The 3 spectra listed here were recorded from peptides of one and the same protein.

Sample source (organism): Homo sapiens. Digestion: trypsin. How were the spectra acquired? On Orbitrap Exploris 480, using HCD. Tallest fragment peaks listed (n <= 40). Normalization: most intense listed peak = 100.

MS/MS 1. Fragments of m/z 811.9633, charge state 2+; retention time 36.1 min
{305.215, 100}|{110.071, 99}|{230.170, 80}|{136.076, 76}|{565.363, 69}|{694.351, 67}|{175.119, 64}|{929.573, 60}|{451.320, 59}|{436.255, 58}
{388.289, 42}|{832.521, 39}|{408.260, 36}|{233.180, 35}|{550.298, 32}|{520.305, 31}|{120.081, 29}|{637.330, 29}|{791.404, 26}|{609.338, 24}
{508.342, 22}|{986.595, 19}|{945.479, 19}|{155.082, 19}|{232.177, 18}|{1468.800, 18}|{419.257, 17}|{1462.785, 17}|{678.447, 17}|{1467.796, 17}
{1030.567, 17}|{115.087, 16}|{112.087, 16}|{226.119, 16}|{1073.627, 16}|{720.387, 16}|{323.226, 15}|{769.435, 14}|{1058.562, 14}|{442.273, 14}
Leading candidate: (tmtpro)-MNSGPPGLGGK(tmtpro) (prob. 99%)
Assignments: 305.22 is tag ion, 565.36 is y3, 694.35 is b4, 929.57 is y7, 451.32 is y1, 436.26 is b1, 832.52 is y6, 408.26 is a1, 550.30 is b2, 637.33 is b3, 791.40 is b5, 609.34 is a3, 508.34 is y2, 986.60 is y8, 945.48 is b7, 155.08 is int GP, 678.45 is y4, 1030.57 is a8, 1073.63 is y9, 1058.56 is b8

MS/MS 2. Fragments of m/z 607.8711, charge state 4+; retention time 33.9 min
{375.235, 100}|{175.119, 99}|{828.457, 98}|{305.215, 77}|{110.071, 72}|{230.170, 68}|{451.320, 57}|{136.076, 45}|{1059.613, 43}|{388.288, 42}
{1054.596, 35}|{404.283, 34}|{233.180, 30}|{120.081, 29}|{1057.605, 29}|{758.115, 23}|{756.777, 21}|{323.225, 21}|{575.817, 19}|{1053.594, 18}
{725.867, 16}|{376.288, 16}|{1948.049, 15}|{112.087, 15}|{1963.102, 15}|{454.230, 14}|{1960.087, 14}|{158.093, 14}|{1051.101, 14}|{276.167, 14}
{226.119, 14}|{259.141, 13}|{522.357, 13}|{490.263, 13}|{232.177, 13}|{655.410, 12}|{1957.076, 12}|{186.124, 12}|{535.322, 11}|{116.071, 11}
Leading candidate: (tmtpro)-VMNSK(tmtpro)K(tmtpro)PQLDVTR (prob. 99%)
Assignments: 375.24 is y3, 175.12 is y1, 828.46 is y7, 305.22 is tag ion, 404.28 is b1, 376.29 is a1, 112.09 is immonium R-NH3, 454.23 is int PQLD, 158.09 is y1-NH3, 276.17 is y2, 259.14 is y2-NH3, 490.26 is y4, 535.32 is b2

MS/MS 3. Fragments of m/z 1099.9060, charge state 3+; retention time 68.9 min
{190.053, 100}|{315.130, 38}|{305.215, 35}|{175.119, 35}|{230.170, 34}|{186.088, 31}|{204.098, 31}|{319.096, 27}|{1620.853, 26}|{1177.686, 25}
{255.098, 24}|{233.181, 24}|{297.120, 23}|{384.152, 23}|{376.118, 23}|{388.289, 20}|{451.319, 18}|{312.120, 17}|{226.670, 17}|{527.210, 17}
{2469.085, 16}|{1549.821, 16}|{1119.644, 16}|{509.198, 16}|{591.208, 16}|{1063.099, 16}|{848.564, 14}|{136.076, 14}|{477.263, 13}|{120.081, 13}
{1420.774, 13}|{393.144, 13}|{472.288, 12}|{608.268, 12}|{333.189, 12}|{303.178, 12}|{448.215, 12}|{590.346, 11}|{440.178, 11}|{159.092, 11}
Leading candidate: (ac)-M(ox)EGQSVEELLAK(tmtpro)AEQDEAEK(tmtpro)LQR (prob. 99%)
Assignments: 190.05 is b1, 315.13 is int EGQ, 305.22 is tag ion, 175.12 is y1, 319.10 is b2, 1620.85 is y11, 1177.69 is y7, 255.10 is b2-CH4SO, 297.12 is int EGQ-H2O, 376.12 is b3, 312.12 is b3-CH4SO, 527.21 is b5-CH4SO, 1549.82 is y10, 591.21 is b5, 848.56 is y4, 1420.77 is y9, 303.18 is y2, 440.18 is b4-CH4SO

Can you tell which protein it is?
Ribosome biogenesis regulatory protein homolog (RRS1, Q15050).

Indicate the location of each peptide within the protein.
MEGQSVEELLAKAEQDEAEKLQR (1-23), VMNSKKPQLDVTR (274-286), MNSGPPGLGGK (342-352).

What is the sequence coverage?
Coverage by residue: 47 of 365 (13%).